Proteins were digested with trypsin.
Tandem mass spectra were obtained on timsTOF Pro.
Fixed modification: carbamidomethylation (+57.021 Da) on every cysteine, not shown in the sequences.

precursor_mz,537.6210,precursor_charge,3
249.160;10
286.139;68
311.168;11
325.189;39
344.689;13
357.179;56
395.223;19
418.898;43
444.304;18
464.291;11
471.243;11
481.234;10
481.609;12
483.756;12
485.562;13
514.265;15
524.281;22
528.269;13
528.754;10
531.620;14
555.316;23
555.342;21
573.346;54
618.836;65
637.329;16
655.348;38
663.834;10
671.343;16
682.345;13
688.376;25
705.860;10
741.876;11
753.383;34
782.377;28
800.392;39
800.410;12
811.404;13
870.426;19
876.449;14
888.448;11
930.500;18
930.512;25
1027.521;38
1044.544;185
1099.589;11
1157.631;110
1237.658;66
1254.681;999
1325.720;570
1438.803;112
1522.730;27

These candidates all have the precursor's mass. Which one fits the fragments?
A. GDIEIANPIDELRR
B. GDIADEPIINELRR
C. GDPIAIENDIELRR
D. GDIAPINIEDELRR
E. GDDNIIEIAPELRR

Chosen: D (GDIAPINIEDELRR). Count the b and y ions that match: 8 for A, 7 for B, 5 for C, 12 for D and 4 for E.

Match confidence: secure
Fragment assignments:
- y10, 1254.68
- y11, 1325.72
- y8, 1044.54
- y12, 1438.80
- y9, 1157.63
- b3, 286.14
- y10-NH3, 1237.66
- y10-H2O++, 618.84
- b4, 357.18
- y4, 573.35
- y6-NH3, 800.39
- int. PIN, 325.19
- y8-NH3, 1027.52
- y5, 688.38
- y4-H2O, 555.34
- y3, 444.30
- y7, 930.50
- y5-NH3, 671.34
- y8-NH3++, 514.27
- p-H2O+++, 531.62
- int. PINIED, 682.35
- y5++, 344.69